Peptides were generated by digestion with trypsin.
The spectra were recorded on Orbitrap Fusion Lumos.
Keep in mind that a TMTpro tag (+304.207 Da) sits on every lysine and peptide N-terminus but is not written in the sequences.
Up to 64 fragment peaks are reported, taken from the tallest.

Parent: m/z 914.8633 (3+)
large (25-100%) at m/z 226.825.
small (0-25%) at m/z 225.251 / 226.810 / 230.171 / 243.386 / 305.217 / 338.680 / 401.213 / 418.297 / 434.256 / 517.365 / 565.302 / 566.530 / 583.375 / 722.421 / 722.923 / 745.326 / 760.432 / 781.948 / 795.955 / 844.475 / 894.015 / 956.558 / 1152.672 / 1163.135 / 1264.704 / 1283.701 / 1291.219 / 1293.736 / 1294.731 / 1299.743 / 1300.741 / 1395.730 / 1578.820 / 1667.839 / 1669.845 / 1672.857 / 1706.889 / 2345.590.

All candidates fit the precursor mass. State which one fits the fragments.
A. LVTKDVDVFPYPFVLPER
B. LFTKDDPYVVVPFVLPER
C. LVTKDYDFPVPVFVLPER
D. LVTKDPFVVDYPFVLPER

LVTKDYDFPVPVFVLPER, choice C. Matched b and y ions: 6 for A, 7 for B, 13 for C and 6 for D.

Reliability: near certain, 99%
Marked peaks: b7^2+i = 722.923, b7^2 = 722.421, y8 = 956.558, y11+i = 1300.741, y11 = 1299.743, b5^2 = 583.375, y10 = 1152.672, b1 = 418.297, b8^2 = 795.955, b10^2 = 894.015, y6 = 760.432, b2 = 517.365, b9^2 = 844.475, y17^2 = 1163.135, y3 = 401.213